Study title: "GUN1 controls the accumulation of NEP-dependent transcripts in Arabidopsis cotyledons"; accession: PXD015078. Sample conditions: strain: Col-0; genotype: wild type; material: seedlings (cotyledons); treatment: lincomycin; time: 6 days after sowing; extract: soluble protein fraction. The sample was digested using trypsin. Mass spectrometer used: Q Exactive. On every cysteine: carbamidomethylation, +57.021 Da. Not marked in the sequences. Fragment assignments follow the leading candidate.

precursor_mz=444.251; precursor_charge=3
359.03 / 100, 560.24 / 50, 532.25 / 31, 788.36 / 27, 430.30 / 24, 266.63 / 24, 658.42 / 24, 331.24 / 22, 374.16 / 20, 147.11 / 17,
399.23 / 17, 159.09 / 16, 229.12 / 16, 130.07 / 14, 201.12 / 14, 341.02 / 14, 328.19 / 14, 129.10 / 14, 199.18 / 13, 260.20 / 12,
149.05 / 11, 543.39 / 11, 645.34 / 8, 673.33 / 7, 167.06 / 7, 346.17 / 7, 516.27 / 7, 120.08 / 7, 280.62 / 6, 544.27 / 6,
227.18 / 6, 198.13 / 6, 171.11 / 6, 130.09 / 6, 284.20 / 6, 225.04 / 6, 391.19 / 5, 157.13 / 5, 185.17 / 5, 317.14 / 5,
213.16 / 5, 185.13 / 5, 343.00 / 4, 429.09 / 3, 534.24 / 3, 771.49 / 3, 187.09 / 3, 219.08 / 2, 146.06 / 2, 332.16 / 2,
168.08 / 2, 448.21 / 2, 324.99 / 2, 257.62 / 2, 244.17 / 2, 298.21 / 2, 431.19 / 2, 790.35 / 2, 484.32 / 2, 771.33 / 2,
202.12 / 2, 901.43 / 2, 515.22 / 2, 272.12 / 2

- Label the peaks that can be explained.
  b4 at 560.24 | a4 at 532.25 | b6 at 788.36 | y4 at 430.30 | y6 at 658.42 | y3 at 331.24 | b3 at 374.16 | y1 at 147.11 | internal DIVA at 399.23 | imm(W) at 159.09 | internal DIV at 328.19 | y1-H2O at 129.10 | y2 at 260.20 | y5 at 543.39 | a5 at 645.34 | b5 at 673.33 | a3 at 346.17 | b4 2+ at 280.62 | y1-NH3 at 130.09 | internal IVA at 284.20 | b2 at 317.14 | b6-NH3 at 771.33 | b7 at 901.43

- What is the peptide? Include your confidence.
  RCGWLDIVALK, probability 99%

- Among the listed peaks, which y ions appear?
  y1, y2, y3, y4, y5 and y6.

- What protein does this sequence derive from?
  Adenylosuccinate synthetase, chloroplastic (PURA, Q96529), residues 371 to 381; it is shared, with other genes numbering 1.

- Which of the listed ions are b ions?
  b2, b3, b4, b5, b6 and b7.